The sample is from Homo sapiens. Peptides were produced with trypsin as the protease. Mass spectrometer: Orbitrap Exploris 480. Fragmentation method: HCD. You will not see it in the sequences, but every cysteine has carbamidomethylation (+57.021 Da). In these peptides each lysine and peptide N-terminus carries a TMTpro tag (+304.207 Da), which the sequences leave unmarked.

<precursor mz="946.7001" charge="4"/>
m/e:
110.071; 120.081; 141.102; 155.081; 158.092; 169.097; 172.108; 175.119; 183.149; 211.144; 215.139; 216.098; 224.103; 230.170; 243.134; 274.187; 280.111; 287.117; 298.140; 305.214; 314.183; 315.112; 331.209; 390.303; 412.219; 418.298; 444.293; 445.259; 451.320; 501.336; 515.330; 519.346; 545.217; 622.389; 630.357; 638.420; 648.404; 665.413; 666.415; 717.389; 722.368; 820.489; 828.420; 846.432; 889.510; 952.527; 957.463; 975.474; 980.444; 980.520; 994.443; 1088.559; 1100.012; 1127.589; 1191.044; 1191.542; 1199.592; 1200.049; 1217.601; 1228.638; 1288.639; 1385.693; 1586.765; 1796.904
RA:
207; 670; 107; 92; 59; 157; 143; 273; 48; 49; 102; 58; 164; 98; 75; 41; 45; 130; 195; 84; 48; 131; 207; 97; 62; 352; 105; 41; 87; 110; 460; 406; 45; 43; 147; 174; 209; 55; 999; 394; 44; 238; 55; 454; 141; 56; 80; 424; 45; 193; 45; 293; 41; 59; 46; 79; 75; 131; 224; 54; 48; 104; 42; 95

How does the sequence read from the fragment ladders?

A precursor at m/z 946.7001 with charge 4+ means a neutral mass of 3782.771 Da.

y ladder as read from the C-terminus, with water plus a proton (19.018) as the base:
y1 175.119: +156.101 = R
y2 274.187: +99.068 = V
y3 331.209: +57.022 = G
y4 444.293: +113.084 = L/I
y5 515.330: +71.037 = A
y6 630.357: +115.027 = D
y7 717.389: +87.032 = S
y8 846.432: +129.043 = E
y9 975.474: +129.042 = E
y10 1088.559: +113.085 = L/I
y11 1217.601: +129.042 = E
y12 1288.639: +71.038 = A
y13 1385.693: +97.054 = P
y15 1586.765: +201.072 = a gap that may be N + S (this step gives no order)
y17 1796.904: +210.139 = a gap that may be L/I + P (this step gives no order)
From the last y ion up to MH+: 1986.87 = an unassigned stretch

b ions in order from the N-terminus, measured from a proton (1.007):
b1 418.298: +417.291 = L/I with the terminal +304.21
b2 519.346: +101.048 = T
b3 666.415: +147.069 = F
b5 820.489: +154.074 = a gap that may be G + P (this step gives no order)
b6 980.520: +160.031 = C(+57.02)
b7 1127.589: +147.069 = F
b8 1228.638: +101.049 = T

Joining the ladders at b 1228.638 and y 1796.904: 759.24 = an unassigned stretch

From these steps alone: LTF<gap 154.074>CFT<gap 759.24><gap 210.139><gap 201.072>PAELEESDALGVR. L = Leu or Ile.

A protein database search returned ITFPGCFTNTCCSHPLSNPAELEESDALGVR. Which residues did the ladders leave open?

154.074 Da is PG, whose residues add up to 154.074.
759.24 Da is NTC[Carbamidomethyl]C[Carbamidomethyl]SH, whose residues add up to 759.243.
210.139 Da is PL, whose residues add up to 210.137.
201.072 Da is SN, whose residues add up to 201.075.
Total: 3782.766 Da calculated, 3782.771 Da from the precursor.

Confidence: high
Peak labels: 175.119 y1 | 274.187 y2 | 331.209 y3 | 444.293 y4 | 515.330 y5 | 630.357 y6 | 717.389 y7 | 846.432 y8 | 975.474 y9 | 1088.559 y10 | 1217.601 y11 | 1288.639 y12 | 1385.693 y13 | 1586.765 y15 | 1796.904 y17 | 418.298 b1 | 519.346 b2 | 666.415 b3 | 820.489 b5 | 980.520 b6 | 1127.589 b7 | 1228.638 b8 | 994.443 b14^2+ | 1200.049 b18^2+ | 158.092 y1-NH3 | 314.183 y3-NH3 | 828.420 y8-H2O | 957.463 y9-H2O | 1199.592 y11-H2O | 501.336 b2-H2O | 648.404 b3-H2O | 1191.044 b18-H2O^2+ | 1191.542 b18-NH3^2+ | 390.303 a1 | 638.420 a3 | 952.527 a6 | 141.102 int PA-CO | 155.081 int PG | 169.097 int PA | 183.149 int PL-CO | 211.144 int PL | 215.139 int EL-CO | 216.098 int TN | 243.134 int EL | 298.140 int PAE | 315.112 int PGC | 412.219 int PLSN | 110.071 H immonium | 120.081 F immonium | 305.214 intact tag